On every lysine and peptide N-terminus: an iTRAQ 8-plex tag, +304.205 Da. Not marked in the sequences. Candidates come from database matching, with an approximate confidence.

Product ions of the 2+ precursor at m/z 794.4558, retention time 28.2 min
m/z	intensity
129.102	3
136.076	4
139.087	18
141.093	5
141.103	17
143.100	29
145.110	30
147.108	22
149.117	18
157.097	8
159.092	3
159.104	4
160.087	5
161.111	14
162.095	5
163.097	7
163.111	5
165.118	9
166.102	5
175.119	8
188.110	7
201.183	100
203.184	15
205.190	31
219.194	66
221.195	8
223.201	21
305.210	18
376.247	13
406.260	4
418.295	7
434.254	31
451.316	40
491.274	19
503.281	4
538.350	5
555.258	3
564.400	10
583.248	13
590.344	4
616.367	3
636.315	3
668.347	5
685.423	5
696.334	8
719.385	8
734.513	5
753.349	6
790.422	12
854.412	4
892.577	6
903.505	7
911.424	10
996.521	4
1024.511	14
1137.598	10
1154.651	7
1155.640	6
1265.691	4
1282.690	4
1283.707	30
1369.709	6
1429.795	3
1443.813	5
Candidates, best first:
1) ADVEAIFSK, high, 90%
Modified residues: only the fixed ones
Elemental formula: C58[13C]14H118N16[15N]2O21
Calculated mass: 1586.9129 Da
Observed mass: 1586.897 Da
Peak annotations: 305.210 [cleaved tag]; 376.247 [b1]; 451.316 [y1]; 491.274 [b2]; 538.350 [y2]; 590.344 [b3]; 719.385 [b4]; 790.422 [b5]; 903.505 [b6]; 1137.598 [b8]

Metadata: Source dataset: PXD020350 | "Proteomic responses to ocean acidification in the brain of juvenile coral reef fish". Organism of origin: Acanthochromis polyacanthus. Sample details: material: whole brain; time: juvenile, 5 weeks old; extract: protein, tryptic peptides, SCX fractionated; mixed channels: control and elevated CO2 (short-term, long-term, inter-generational) for sensitive and tolerant parental phenotypes. Cleaved with trypsin. Tandem mass spectra were obtained on Q Exactive HF.